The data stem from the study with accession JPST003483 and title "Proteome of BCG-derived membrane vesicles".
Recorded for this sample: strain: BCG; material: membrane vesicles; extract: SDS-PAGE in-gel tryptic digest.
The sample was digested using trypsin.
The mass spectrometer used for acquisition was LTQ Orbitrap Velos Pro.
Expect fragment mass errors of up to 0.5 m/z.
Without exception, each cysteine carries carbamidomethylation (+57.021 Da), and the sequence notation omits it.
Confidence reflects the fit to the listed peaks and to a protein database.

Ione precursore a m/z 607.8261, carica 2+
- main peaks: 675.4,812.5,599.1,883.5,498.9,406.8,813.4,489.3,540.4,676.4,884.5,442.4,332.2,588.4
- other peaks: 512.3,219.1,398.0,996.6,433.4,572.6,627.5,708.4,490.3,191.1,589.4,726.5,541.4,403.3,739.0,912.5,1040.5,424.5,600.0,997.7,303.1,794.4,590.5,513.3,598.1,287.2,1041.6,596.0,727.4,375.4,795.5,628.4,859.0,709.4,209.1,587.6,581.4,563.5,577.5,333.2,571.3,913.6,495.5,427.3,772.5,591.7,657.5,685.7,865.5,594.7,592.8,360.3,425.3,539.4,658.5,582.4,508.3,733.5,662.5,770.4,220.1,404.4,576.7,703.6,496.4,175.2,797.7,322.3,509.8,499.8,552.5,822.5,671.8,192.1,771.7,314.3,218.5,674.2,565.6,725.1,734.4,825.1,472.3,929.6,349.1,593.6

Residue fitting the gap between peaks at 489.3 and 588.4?
With a residue mass of 99.1, valine (V) matches the gap of 99.1.

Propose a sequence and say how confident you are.
AFIAHSVWQR
ID confidence: 0.99

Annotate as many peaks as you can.
  675.4 y5+
  812.5 y6+
  599.1 prec-H2O++
  883.5 y7+
  498.9 y8++
  406.8 y6++
  813.4 y6+ isotope
  489.3 y3+
  540.4 b5+
  676.4 y5+ isotope
  884.5 y7+ isotope
  442.4 y7++
  332.2 b3+
  588.4 y4+
  219.1 b2+
  398.0 y6-H2O++
  996.6 y8+
  433.4 y7-H2O++
  572.6 y9++
  627.5 b6+
  708.4 b7-H2O+
  490.3 y3+ isotope
  191.1 a2+
  589.4 y4+ isotope
  726.5 b7+
  541.4 b5+ isotope
  403.3 b4+
  912.5 b8+
  1040.5 b9+
  997.7 y8+ isotope
  303.1 y2+
  794.4 y6-H2O+
  1041.6 b9+ isotope
  727.4 b7+ isotope
  375.4 a4+
  628.4 b6+ isotope
  709.4 b7-H2O+ isotope
  571.3 y4-NH3+
  913.6 b8+ isotope
  865.5 y7-H2O+
  404.4 b4+ isotope

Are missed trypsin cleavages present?
None were missed.

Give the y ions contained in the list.
y2, y3, y4, y5, y6, y7, y8 and y9.

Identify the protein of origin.
L-glutamate gamma-semialdehyde dehydrogenase (rocA1, A0A2I7W5T5), residues 337 to 346 (not unique: other genes encoding it, 1).

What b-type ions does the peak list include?
b2, b3, b4, b5, b6, b7, b8 and b9.